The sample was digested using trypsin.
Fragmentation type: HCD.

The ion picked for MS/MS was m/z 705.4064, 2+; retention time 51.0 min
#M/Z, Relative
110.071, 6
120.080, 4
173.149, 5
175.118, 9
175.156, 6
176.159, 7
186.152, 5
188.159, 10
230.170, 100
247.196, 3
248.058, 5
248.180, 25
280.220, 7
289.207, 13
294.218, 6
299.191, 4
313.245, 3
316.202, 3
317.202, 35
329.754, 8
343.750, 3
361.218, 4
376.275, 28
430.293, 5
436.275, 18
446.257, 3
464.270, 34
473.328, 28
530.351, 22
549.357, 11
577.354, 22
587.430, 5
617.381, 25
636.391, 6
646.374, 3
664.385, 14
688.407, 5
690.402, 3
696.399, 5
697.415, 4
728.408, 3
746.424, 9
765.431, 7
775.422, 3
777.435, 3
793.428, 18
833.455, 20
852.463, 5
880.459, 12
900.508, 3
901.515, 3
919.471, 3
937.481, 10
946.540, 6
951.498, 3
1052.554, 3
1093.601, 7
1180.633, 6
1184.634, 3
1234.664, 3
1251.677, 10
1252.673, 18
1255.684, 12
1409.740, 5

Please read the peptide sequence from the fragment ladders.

Precursor (2+) at m/z 705.4064: neutral mass 1408.798 Da.

y series | from C-terminus | start H2O + H+ (19.018):
y1 376.275: +357.257 = K(+229.16)
y2 473.328: +97.053 = P
y3 530.351: +57.023 = G
y4 617.381: +87.030 = S
y5 746.424: +129.043 = E
y6 833.455: +87.031 = S
y7 946.540: +113.085 = L/I
y8 1093.601: +147.061 = F
Difference between MH+ and the last y ion: 316.20 = S with the terminal +229.16

b series (read from the N-terminus; start 1.007, a proton):
b1 317.202: +316.195 = S with the terminal +229.16
b2 464.270: +147.068 = F
b3 577.354: +113.084 = L/I
b4 664.385: +87.031 = S
b5 793.428: +129.043 = E
b6 880.459: +87.031 = S
b7 937.481: +57.022 = G
(MH+ - H2O) less the final b ion: 454.31 = a mass that would fit K(+229.16) + P

Calculated mass 1408.797 Da; matched peptide [TMT6plex]-SFLSESGPK[TMT6plex]. Caveat: nothing in these steps tells L from I.

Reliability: firm, 99%
Ions assigned: [(230.170, "whole tag"), (317.202, "b1"), (464.270, "b2"), (376.275, "y1"), (473.328, "y2"), (617.381, "y4"), (577.354, "b3"), (530.351, "y3"), (833.455, "y6"), (436.275, "a2"), (793.428, "b5"), (664.385, "b4"), (289.207, "a1"), (880.459, "b6"), (549.357, "a3"), (937.481, "b7"), (746.424, "y5"), (765.431, "a5"), (1093.601, "y8"), (946.540, "y7"), (636.391, "a4"), (696.399, "p-H2O++"), (852.463, "a6"), (120.080, "imm. F"), (775.422, "b5-H2O"), (446.257, "b2-H2O"), (919.471, "b7-H2O"), (646.374, "b4-H2O"), (728.408, "y5-H2O")]